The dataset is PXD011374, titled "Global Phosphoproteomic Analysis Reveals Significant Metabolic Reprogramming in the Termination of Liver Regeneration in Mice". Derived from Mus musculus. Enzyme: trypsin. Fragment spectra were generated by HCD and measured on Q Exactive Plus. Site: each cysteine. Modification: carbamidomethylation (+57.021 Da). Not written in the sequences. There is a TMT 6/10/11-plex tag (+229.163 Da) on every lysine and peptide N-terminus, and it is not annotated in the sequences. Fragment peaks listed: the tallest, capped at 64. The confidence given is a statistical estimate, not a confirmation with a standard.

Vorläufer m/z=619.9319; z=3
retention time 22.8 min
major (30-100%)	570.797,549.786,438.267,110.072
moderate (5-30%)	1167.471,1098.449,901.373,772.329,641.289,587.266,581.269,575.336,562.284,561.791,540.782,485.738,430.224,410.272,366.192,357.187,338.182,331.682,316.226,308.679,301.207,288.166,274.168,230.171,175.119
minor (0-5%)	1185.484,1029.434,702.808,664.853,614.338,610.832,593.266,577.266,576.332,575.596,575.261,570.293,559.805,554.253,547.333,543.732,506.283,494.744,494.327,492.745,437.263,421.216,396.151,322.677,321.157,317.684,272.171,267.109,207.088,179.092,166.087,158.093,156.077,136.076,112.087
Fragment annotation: 175.119 y1 +R, 338.182 y2 +Y, 554.253 y4 +SE, 641.289 y5 +S, 772.329 y6 +M, 901.373 y7 +E, 1029.434 y8 +Q, 301.207 b1 +A, 438.267 b2 +H, 288.166 b3++ +H, 331.682 b4++ +S, 543.732 b7++ +S(+79.97)QE, 158.093 y1-NH3, 321.157 y2-NH3, 1098.449 y9-H3PO4, 1185.484 y10-H3PO4, 322.677 b4-H2O++, 366.192 b5-H3PO4++, 430.224 b6-H3PO4++, 494.744 b7-H3PO4++, 410.272 a2, 547.333 a3, 587.266 precursor-H3PO4+++, 110.072 H immonium, 112.087 R-NH3 immonium, 136.076 Y immonium, 230.171 intact tag
Leading candidate: AHHSS(+79.97)QEMSSEYR - 0.90; else AHHS(+79.97)SQEMSSEYR - 0.10
Localization is not certain.
Modified residues: phosphorylation on S5 | Monoisotopic mass: 1856.7716 Da | Intensity explained: 48% | Backbone bonds with an ion: 11 of 12 | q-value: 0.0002 | Observed mass: 1856.774 Da | Order not fixed by the main ion series: S10-E11